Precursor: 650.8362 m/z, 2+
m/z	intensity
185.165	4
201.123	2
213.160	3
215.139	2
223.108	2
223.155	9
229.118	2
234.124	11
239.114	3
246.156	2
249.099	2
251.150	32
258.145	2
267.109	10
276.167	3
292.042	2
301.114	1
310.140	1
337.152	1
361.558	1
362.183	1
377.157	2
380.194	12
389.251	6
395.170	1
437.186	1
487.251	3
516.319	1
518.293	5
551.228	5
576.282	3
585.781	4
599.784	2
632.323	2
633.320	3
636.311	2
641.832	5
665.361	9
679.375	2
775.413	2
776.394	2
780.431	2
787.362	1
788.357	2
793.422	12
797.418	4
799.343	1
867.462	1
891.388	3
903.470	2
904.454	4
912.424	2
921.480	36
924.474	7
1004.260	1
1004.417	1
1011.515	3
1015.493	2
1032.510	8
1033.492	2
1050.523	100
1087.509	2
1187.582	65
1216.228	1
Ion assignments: 276.167 (y2 +TR) | 389.251 (y3 +L) | 518.293 (y4 +E) | 665.361 (y5 +F) | 793.422 (y6 +Q) | 921.480 (y7 +Q) | 1050.523 (y8 +E) | 1187.582 (y9 +H) | 251.150 (b2 +IH) | 380.194 (b3 +E) | 636.311 (b5 +QQ) | 912.424 (b7 +FE) | 775.413 (y6-H2O) | 776.394 (y6-NH3) | 903.470 (y7-H2O) | 904.454 (y7-NH3) | 1032.510 (y8-H2O) | 1033.492 (y8-NH3) | 585.781 (y9-NH3++) | 362.183 (b3-H2O) | 223.155 (a2) | 641.832 (parent-H2O++) | 215.139 (internal-LT) | 239.114 (internal-HE-CO) | 249.099 (internal-HE-H2O) | 267.109 (internal-HE) | 377.157 (internal-HEQ-H2O) | 395.170 (internal-HEQ)
ID: IHEQQFELTR
Posterior probability: 0.99
Alternatives: -
Mods: none | Molecular formula: C57H89N17O18 | Monoisotopic mass: 1299.6571 Da | Precursor mass error: +0.5 ppm | Cleavages seen: 8 of 9 | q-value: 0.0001 | Source protein: Nucleoporin NUP82 (NUP82, P40368) | Location: 553-562 | Residues whose order the peaks leave open: T9-R10

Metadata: This one is from Saccharomyces cerevisiae. Sample details: material: affinity pull-down eluate. Protein digestion was performed with trypsin. Instrument of acquisition: Orbitrap Fusion Lumos. Charge deconvolution was applied to those fragments whose charge was readable.